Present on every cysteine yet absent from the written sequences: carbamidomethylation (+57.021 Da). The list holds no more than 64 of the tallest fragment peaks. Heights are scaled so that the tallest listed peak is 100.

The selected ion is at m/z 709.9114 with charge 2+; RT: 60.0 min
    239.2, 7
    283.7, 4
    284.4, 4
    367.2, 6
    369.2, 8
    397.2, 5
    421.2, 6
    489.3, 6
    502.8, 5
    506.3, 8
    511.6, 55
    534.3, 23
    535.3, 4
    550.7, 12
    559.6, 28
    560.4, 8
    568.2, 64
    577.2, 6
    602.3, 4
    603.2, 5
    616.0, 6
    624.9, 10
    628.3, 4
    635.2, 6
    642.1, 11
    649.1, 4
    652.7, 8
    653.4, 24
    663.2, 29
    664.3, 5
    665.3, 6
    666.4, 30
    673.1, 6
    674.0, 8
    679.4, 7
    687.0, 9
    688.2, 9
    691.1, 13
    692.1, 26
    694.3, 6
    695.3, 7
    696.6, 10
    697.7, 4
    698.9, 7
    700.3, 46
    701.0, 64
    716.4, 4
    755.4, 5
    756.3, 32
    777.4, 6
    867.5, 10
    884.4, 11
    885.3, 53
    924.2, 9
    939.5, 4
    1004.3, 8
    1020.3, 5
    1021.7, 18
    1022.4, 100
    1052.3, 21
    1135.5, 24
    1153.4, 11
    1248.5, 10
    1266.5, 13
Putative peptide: IGILHENFQTLK[+6.0201]
Probability correct: 99%
Not ruled out: none close
Matched intensity: 63% | Bonds covered: 10 of 11 | From protein: Cytoplasmic dynein 1 light intermediate chain 1 (Dync1li1, Q8R1Q8) | Species: Mus musculus | Measured neutral mass: 1417.808 Da | Residues the ladder does not order: G2-I3
Peaks accounted for: y3+ = 367.2, a4+ = 369.2, b4+ = 397.2, a5+ = 506.3, y8++ = 511.6, b5+ = 534.3, b5+ 13C = 535.3, y9++ = 568.2, y10++ or b11-H2O++ = 624.9, a6+ = 635.2, y5+ = 642.1, y11++ = 653.4, b6+ = 663.2, b6+ 13C = 664.3, precursor-H2O++ = 701.0, y6+ = 756.3, b7+ = 777.4, y7-H2O+ = 867.5, y7+ = 885.3, b8+ = 924.2, y8-H2O+ = 1004.3, y8+ = 1022.4, b9+ = 1052.3, y9+ or b10-H2O+ = 1135.5, b10+ = 1153.4, y10+ or b11-H2O+ = 1248.5, b11+ = 1266.5

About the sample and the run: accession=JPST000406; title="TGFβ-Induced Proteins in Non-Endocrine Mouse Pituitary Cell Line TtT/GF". The sample under study is from Mus musculus. The sample: strain: TtT/GF; material: cultured cells; silac mix: vehicle (light) and SB431542 TGFβ receptor I inhibitor (heavy); fraction: fraction 15. The protease used was trypsin. For these measurements the instrument was LTQ Orbitrap. Expect fragment mass errors of up to 0.5 m/z.